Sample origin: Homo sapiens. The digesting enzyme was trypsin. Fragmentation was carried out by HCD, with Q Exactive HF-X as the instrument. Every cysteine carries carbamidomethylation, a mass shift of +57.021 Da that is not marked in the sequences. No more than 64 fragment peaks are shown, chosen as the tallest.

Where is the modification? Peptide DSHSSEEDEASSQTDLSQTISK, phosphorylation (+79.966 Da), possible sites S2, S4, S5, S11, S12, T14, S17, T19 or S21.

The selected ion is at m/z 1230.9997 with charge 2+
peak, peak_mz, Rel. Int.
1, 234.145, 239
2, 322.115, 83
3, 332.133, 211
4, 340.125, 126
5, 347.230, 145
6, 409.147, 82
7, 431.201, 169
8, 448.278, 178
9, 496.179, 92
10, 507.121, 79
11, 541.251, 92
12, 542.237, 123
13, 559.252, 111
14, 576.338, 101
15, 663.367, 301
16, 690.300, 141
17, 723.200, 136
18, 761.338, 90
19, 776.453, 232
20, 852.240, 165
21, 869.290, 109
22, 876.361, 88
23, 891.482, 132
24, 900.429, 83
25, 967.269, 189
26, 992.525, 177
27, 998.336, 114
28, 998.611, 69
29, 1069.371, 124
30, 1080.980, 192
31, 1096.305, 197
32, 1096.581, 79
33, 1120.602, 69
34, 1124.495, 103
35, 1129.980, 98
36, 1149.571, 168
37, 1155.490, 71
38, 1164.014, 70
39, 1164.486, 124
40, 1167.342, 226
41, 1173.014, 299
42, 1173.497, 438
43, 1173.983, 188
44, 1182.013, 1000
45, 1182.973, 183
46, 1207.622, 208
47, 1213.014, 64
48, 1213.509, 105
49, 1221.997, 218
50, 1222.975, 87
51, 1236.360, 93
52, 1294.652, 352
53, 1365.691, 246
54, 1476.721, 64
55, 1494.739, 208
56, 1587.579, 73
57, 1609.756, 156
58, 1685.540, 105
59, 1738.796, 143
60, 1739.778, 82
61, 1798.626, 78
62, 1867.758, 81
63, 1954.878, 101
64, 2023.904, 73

b4 at 507.121 and y18 at 1954.878: consistent with S4, not with S5. There is a fit between b3 at 340.125 and y20^2 at 1129.980 and S4, and none between b3 at 340.125 and y20^2 at 1129.980 and S2. Localization to S4 is in line with b10 at 1167.342, y12 at 1294.652 and y13 at 1365.691; localization to S11 is not. The site is S4, that is, DSHS[Phospho]SEEDEASSQTDLSQTISK.

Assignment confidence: 0.95
Fragment assignments: 234.145 y2, 322.115 b3-H2O, 340.125 b3, 347.230 y3, 409.147 b4-H3PO4, 448.278 y4, 496.179 b5-H3PO4, 507.121 b4, 576.338 y5, 663.367 y6, 723.200 b6, 776.453 y7, 852.240 b7, 869.290 b8-H3PO4, 891.482 y8, 967.269 b8, 992.525 y9, 998.336 b9-H3PO4, 1069.371 b10-H3PO4, 1080.980 y20-H3PO4^2, 1096.305 b9, 1120.602 y10, 1124.495 y21-H3PO4^2, 1129.980 y20^2, 1164.486 y21-H2O^2, 1167.342 b10, 1173.497 y21^2, 1182.013 parent-H3PO4^2, 1207.622 y11, 1221.997 parent-H2O^2, 1236.360 b11-H2O, 1294.652 y12, 1365.691 y13, 1476.721 y14-H2O, 1494.739 y14, 1587.579 b15-H3PO4, 1609.756 y15, 1685.540 b15, 1738.796 y16, 1798.626 b16, 1954.878 y18, 2023.904 y19-H3PO4